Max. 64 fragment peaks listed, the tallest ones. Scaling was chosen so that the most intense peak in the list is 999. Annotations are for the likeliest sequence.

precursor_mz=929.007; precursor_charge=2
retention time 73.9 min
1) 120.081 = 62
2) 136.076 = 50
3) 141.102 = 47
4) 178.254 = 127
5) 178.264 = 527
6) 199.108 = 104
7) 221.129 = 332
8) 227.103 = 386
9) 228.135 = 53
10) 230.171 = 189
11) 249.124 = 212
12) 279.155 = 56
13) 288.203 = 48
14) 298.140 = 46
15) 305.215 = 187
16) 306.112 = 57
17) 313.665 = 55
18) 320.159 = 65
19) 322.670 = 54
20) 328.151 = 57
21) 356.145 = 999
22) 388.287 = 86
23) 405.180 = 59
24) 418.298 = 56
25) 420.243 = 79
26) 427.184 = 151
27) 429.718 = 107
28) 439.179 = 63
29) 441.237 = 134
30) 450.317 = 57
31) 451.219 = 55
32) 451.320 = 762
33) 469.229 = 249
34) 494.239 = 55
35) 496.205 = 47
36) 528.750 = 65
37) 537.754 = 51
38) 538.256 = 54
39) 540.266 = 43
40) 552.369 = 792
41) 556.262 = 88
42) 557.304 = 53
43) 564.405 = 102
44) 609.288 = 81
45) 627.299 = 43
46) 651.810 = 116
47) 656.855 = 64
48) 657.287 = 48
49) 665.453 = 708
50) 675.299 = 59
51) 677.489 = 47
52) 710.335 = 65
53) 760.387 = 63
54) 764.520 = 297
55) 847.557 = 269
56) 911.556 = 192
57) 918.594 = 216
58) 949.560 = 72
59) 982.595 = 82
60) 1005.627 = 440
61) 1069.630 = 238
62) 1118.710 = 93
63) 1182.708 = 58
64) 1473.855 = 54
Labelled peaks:
451.320 → y1 +K[+304.2071]
552.369 → y2 +T
665.453 → y3 +L
764.520 → y4 +V
911.556 → y5 +M[+15.9949]
982.595 → y6 +A
1069.630 → y7 +S
1182.708 → y8 +I
249.124 → b2 +TF
320.159 → b3 +A
675.299 → b6 +PEE
847.557 → y5-CH4SO
918.594 → y6-CH4SO
1005.627 → y7-CH4SO
1118.710 → y8-CH4SO
1473.855 → y11-CH4SO
657.287 → b6-H2O
221.129 → a2
298.140 → APE internal
306.112 → SAM[+15.9949] internal
356.145 → PEE internal
405.180 → SAM[+15.9949]V internal
427.184 → APEE internal
469.229 → PEEI internal
556.262 → PEEIS internal
627.299 → PEEISA internal
120.081 → Imm-F
305.215 → cleaved tag
Suggested sequence: TFAPEEISAM[+15.9949]VLTK[+304.2071]
Posterior probability: 0.99
Share of listed intensity explained: 67% | Bond coverage: 10 of 13 | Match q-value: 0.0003 | Observed mass: 1855.999 Da | Residues whose order the peaks leave open: T1-F2, P4-E6

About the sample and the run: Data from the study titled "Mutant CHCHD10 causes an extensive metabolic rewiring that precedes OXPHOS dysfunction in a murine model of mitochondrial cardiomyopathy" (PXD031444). Species: Mus musculus. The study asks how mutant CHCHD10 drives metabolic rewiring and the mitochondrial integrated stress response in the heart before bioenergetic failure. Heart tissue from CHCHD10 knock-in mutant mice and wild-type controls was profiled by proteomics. Sample details: material: heart. Peptides were produced with trypsin as the protease. The measurements used Orbitrap Fusion Lumos as the mass spectrometer and HCD for fragmentation.